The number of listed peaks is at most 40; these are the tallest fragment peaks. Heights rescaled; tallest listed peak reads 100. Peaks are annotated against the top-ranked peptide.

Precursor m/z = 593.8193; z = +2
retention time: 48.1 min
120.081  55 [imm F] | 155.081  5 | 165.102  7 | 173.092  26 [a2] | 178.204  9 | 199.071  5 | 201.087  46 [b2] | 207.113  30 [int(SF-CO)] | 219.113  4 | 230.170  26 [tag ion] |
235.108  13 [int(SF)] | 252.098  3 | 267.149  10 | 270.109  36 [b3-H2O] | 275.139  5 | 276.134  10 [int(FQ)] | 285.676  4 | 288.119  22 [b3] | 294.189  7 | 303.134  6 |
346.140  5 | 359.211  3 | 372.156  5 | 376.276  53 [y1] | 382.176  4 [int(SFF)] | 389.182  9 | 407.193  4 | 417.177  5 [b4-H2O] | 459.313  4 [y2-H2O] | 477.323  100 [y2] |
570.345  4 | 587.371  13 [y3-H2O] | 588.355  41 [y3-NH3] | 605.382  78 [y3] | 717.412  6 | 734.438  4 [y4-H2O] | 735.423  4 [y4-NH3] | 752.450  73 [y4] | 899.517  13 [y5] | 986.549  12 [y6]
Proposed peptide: AESFFQTK[TMT6plex] (firm)
Modified residues: a TMT 6/10/11-plex tag on K8
Elemental formula: C52[13C]4H84N11[15N]O16
Precursor error: +0.6 ppm
Share of listed intensity explained: 87%
Backbone bonds with an ion: 6 of 7
Source protein: Acylamino-acid-releasing enzyme (Apeh, Q8R146)
Residues: 173-180
Organism: Mus musculus
Order taken from the database: A1-E2

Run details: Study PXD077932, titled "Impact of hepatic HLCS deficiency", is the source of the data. Sampled organism(s): Mus musculus. Recorded for this sample: run type: fraction series; material: liver; genotype: Hlcs floxed; time: 24 h fasted; tmt mix: eGFP-injected control and iCre-injected Hlcs liver knockout; fraction: 16. Protease: trypsin. Mass spectrometer: Orbitrap Fusion Lumos. Fragmentation method: HCD.